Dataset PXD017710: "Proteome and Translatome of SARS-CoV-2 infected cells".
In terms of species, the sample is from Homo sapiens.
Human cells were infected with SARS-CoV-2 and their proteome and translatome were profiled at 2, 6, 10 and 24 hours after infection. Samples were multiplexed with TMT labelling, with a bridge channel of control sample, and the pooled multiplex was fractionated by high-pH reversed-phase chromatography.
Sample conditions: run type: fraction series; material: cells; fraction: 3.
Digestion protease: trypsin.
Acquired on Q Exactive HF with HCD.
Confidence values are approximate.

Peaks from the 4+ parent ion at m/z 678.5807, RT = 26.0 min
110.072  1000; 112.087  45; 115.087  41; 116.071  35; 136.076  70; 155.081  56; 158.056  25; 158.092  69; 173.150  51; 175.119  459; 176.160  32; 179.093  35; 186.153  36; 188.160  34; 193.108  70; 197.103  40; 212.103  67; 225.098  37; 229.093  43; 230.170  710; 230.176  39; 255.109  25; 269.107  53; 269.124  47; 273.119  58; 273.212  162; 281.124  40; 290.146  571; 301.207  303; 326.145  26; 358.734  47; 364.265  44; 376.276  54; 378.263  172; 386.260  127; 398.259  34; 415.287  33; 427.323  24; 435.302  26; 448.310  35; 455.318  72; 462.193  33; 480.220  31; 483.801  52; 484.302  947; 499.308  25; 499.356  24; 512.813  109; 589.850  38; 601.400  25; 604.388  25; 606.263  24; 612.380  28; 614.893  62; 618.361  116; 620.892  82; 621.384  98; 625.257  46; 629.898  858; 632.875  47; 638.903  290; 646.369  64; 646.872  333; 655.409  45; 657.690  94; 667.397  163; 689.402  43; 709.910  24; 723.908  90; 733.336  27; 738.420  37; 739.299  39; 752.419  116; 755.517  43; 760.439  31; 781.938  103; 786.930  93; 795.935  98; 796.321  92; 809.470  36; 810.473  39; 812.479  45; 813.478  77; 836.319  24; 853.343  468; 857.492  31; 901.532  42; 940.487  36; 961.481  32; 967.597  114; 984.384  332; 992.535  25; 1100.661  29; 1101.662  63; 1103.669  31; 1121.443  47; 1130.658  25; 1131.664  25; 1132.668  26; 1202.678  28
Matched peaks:
175.119  y(1) +R
290.146  y(2) +D
462.193  y(4) +GD
625.257  y(5) +Y
739.299  y(6) +N
796.321  y(7) +G
853.343  y(8) +G
984.384  y(9) +M
1121.443  y(10) +H
301.207  b(1) +[+229.1629]-A
398.259  b(2) +P
755.517  b(3) +K[+229.1629]
378.263  b(3) 2+
967.597  b(5) +PD
484.302  b(5) 2+
512.813  b(6) 2+ +G
589.850  b(8) 2+ +PG
618.361  b(9) 2+ +G
646.872  b(10) 2+ +G
723.908  b(12) 2+ +PG
752.419  b(13) 2+ +G
795.935  b(14) 2+ +S
158.092  y(1)-NH3
273.119  y(2)-NH3
836.319  y(8)-NH3
1103.669  b(7)-H2O
786.930  b(14)-H2O 2+
273.212  a(1)
155.081  GP internal
197.103  SH-CO internal
212.103  GPG internal
225.098  SH internal
229.093  GGN internal
269.107  HM internal
269.124  GPGG internal
427.323  PK[+229.1629]-CO internal
455.318  PK[+229.1629] internal
667.397  PK[+229.1629]PD internal
110.072  Imm-H
112.087  Imm-R-NH3
136.076  Imm-Y
230.170  tag ion
Peptide call: [+229.1629]-APK[+229.1629]PDGPGGGPGGSHMGGNYGDDR [99%]
Mods: a TMT 6/10/11-plex tag on the N-terminus and a TMT 6/10/11-plex tag on K3
Chemical formula: C108[13C]8H177N33[15N]2O38S
Theoretical neutral mass: 2710.2924 Da
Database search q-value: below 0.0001
Species: Homo sapiens
Neutral mass: 2710.294 Da
Residues the ladder does not order: P4-D5, P7-G8, P11-G12, G21-D22